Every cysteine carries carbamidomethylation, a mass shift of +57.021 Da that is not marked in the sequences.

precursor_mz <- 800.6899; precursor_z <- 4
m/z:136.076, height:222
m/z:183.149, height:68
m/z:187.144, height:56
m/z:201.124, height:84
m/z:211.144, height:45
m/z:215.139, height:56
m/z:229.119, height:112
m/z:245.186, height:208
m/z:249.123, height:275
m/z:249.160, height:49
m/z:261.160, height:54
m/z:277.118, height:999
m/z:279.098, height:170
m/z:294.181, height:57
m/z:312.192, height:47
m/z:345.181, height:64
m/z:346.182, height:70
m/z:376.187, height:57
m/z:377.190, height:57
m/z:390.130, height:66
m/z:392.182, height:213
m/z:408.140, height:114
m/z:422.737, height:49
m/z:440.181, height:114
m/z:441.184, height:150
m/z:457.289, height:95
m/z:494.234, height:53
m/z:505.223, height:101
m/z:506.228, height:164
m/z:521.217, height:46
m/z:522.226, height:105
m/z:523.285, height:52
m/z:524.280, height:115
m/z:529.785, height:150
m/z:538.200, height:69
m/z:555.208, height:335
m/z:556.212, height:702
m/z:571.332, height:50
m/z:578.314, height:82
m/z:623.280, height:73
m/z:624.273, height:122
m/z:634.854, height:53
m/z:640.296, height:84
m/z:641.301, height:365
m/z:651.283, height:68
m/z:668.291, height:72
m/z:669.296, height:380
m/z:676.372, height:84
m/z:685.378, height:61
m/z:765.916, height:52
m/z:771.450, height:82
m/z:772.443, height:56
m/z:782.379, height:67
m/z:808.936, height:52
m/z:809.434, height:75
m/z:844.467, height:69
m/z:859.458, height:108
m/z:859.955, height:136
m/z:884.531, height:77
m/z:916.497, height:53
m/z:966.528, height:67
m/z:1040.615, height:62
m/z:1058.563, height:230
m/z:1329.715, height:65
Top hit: KYRIPADVDPLTITSSLSSDGVLTVNGPRK (prob. 90%)
Modifications: none
Formula: C140H235N39O46
Theoretical neutral mass: 3198.7248 Da
Precursor error: +1.8 ppm
Share of listed intensity explained: 24%
Backbone bonds with an ion: 13 of 29
Order not fixed by the main ion series: K1-D7, V8-D9, S15-L17, S18-D20, G21-V22, T24-V25, G27-K30
Fragment assignments:
mz,ion
136.076,Imm-Y
294.181,internal PLT-H2O
312.192,internal PLT
422.737,b7^2+
457.289,y4
529.785,b9^2+
571.332,y5
578.314,b10^2+
634.854,b11^2+
676.372,b12-H2O^2+
685.378,b12^2+
771.450,y7
808.936,y16^2+
809.434,y16^2+ isotope
844.467,b7
859.458,y17^2+
859.955,y17^2+ isotope
884.531,y8
966.528,y19^2+
1040.615,y10
1058.563,b9
1329.715,y13

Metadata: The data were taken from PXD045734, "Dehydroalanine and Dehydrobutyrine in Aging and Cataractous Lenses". The analysed material came from Homo sapiens. The sample: material: lens fiber cells; extract: urea-insoluble fraction; lens region: outer nucleus. The peptides result from digestion with trypsin. Instrument: Q Exactive (fragmentation by HCD).